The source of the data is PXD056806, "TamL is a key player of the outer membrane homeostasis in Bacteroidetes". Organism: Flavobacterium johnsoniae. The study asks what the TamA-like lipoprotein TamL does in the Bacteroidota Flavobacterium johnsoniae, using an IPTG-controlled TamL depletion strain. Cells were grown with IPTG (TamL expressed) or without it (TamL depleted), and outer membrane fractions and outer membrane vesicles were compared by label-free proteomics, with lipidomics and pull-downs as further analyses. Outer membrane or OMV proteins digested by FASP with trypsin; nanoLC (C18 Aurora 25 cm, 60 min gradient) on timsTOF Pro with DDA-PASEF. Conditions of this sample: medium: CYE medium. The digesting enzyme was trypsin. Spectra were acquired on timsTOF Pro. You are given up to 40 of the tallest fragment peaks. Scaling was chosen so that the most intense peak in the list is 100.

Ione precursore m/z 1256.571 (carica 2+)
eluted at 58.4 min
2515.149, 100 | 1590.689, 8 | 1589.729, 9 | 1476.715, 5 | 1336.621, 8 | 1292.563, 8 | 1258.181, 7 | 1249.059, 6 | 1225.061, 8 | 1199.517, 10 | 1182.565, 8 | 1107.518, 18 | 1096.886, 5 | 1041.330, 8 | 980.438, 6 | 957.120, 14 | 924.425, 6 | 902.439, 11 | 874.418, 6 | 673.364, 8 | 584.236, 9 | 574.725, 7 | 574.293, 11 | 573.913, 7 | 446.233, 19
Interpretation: YTGFDPEIGGPTTAGM(ox)NNVQGVDR
ID confidence: fairly high
Chemical formula: C106H162N30O39S; Calculated monoisotopic mass: 2511.1336 Da; Matched intensity: 22%; Cleavages seen: 7 of 23; From protein: TonB-linked outer membrane protein, SusC/RagA family (SAMN05444388_101374, A0A1M5GE35)
Fragment annotation:
446.233: y4
574.293: y5
584.236: b5
1589.729: y16
1336.621: b13
673.364: y6
980.438: b9